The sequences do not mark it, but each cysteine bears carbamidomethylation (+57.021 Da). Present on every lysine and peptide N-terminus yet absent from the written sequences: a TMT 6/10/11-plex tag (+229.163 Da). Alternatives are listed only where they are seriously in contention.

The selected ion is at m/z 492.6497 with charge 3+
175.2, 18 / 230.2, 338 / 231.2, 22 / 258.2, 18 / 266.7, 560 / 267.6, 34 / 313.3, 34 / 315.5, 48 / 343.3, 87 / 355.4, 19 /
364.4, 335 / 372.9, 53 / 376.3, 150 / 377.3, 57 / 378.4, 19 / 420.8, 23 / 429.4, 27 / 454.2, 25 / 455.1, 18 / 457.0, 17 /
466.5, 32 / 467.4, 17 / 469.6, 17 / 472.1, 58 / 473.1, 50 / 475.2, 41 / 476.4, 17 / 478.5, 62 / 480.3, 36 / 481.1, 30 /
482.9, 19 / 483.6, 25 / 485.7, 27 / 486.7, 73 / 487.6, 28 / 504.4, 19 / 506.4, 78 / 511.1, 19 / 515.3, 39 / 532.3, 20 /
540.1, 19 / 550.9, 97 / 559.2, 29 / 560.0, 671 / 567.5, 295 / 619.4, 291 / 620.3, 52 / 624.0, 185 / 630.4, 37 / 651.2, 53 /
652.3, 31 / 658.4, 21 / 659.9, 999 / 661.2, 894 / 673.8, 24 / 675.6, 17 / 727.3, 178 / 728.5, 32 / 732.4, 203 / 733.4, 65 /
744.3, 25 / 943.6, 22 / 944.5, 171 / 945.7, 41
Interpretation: IYLLPDRK
Estimated probability: 99%
Modifications: only the fixed ones
Calculated monoisotopic mass: 1474.9277 Da
Precursor mass error: -0.3 ppm
Intensity explained: 34%
What each peak is: 266.7 [y2²⁺] | 567.5 [y7²⁺] | 619.4 [b3] | 732.4 [b4] | 727.3 [y4-NH3] | 944.5 [b6] | 376.3 [y1] | 550.9 [b7²⁺] | 343.3 [b1] | 506.4 [b2] | 733.4 [b4 13C] | 620.3 [b3 13C] | 945.7 [b6 13C] | 630.4 [y3-NH3] | 728.5 [y4-NH3 13C] | 429.4 [y5²⁺] | 485.7 [y6²⁺]

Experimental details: The origin of the sample is Mus musculus. Enzymatic digestion was performed using trypsin. Fragmentation type: CID. Fragments were measured at unit resolution, so match them within 0.5 m/z.